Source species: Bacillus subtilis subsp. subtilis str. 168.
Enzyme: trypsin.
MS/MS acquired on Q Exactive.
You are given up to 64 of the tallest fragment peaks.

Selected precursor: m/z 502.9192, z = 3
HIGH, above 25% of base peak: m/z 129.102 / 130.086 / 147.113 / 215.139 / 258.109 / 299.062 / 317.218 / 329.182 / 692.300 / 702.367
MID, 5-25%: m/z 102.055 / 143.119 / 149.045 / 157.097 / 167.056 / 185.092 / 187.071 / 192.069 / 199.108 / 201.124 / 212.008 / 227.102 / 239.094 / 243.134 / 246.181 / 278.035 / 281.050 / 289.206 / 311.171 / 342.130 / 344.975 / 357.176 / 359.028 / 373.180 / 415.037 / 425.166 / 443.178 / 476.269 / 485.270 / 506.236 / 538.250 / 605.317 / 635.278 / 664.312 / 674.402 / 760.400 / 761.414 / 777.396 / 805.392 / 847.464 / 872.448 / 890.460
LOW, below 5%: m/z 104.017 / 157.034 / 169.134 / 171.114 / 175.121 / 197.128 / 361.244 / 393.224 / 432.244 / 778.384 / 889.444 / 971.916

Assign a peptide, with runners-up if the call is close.
RYGEEGLPEDTIK
Reliability: secure
Could also be: none in contention

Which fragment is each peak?
imm E 102.055
y1-H2O 129.102
y1-NH3 130.086
y1 147.113
int PED 342.130
y3 361.244
int PEDT 443.178
y4 476.269
b4 506.236
y5 605.317
b5 635.278
b6 692.300
y6 702.367

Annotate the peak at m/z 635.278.
The peak at m/z 635.278 is the ion b5, which here means the first 5 residues (RYGEE), charge 1+.

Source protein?
Glutamate synthase [NADPH] large chain (gltA, P39812), residues 1264 to 1276.

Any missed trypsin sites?
1 altogether: after R1.

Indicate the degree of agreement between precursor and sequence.
The m/z calculates to 502.9193, so the error is -0.3 ppm.